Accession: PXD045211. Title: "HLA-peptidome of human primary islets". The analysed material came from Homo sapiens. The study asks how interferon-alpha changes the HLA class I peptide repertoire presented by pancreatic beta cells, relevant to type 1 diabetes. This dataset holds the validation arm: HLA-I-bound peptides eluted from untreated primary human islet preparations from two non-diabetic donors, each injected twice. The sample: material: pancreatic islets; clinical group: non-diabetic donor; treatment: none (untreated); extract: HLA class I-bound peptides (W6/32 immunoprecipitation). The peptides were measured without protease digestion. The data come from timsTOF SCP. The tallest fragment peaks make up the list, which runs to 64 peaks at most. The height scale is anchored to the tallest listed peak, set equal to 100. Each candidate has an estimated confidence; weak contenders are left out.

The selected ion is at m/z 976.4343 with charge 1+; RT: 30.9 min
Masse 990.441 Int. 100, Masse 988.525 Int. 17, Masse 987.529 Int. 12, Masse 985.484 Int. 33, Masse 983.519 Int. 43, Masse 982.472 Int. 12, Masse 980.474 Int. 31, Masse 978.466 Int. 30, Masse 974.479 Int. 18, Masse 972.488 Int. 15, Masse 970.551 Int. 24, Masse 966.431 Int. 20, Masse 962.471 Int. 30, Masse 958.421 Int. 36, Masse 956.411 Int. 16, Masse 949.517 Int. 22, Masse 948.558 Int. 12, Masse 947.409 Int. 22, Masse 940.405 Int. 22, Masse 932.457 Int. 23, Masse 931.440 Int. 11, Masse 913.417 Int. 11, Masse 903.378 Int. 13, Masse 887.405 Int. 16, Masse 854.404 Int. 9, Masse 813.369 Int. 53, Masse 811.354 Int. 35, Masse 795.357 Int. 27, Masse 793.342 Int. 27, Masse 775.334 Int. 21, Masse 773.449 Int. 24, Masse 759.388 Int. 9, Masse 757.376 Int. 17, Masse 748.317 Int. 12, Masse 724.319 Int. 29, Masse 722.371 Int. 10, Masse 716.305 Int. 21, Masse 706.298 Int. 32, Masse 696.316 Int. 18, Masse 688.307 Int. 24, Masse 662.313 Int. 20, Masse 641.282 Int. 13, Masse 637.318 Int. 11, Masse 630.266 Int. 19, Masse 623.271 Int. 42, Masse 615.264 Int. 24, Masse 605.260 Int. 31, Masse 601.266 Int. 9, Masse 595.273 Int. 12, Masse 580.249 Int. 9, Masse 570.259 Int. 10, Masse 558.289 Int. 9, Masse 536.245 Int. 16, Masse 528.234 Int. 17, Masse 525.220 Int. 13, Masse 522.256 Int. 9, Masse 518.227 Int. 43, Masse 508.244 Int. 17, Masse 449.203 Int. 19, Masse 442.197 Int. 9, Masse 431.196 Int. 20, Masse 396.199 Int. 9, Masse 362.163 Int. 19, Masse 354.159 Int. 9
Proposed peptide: YPTSSSTSF (confidence 99%)
Molecular formula: C43H61N9O17
Calculated monoisotopic mass: 975.4185 Da
Precursor mass error: +8.7 ppm
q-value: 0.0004
Organism: Homo sapiens
Neutral mass: 975.427 Da
Stretches of unproven order: none
Assigned peaks:
  528.234 y5
  615.264 y6
  716.305 y7
  813.369 y8
  449.203 b4
  536.245 b5
  623.271 b6
  724.319 b7
  811.354 b8
  795.357 y8-H2O
  431.196 b4-H2O
  518.227 b5-H2O
  605.260 b6-H2O
  706.298 b7-H2O
  793.342 b8-H2O
  508.244 a5
  595.273 a6
  696.316 a7
  958.421 prec-H2O